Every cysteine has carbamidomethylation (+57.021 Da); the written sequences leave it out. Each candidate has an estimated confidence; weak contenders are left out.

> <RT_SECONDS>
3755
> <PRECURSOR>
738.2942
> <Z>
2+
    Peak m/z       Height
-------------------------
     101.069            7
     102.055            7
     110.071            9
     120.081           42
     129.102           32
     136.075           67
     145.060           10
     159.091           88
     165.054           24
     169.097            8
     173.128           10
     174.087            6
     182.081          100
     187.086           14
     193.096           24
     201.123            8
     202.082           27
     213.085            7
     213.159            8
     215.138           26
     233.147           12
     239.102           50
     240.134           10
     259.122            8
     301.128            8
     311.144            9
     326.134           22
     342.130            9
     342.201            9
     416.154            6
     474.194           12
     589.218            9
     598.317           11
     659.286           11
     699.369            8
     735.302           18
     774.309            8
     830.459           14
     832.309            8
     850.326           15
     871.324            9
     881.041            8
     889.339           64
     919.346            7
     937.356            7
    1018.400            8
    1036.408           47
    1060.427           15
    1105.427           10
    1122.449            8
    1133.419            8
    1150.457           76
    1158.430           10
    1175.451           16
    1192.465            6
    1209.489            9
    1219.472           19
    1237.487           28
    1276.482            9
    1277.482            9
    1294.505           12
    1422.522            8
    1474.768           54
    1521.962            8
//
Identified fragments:
y1 +Y	182.081
y2 +G	239.102
y3 +S	326.134
y9	1060.427
y10 +D	1175.451
b3 +GGW	301.128
b4 +D	416.154
b6 +SR	659.286
b7 +D	774.309
b8 +D	889.339
b9 +F	1036.408
b10 +N	1150.457
b11 +S	1237.487
b12 +G	1294.505
y10-NH3	1158.430
b8-H2O	871.324
b9-H2O	1018.400
b10-NH3	1133.419
b11-H2O	1219.472
b12-H2O	1276.482
b12-NH3	1277.482
a10	1122.449
a11	1209.489
int. SG	145.060
int. NS-CO	174.087
int. NS	202.082
int. DSRD	474.194
immonium F	120.081
immonium Y	136.075
immonium W	159.091
Peptide candidates:
1. GGWDSRDDFNSGY | 99%
Modified residues: none | Bonds covered: 9 of 12 | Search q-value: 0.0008 | Species: Mus musculus | Order taken from the database: G1-W3, S5-R6

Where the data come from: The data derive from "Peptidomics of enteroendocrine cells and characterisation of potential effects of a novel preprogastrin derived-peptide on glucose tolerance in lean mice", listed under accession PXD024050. The analysed material came from Mus musculus. Measurement was carried out with no protease digestion. Instrument of acquisition: Q Exactive.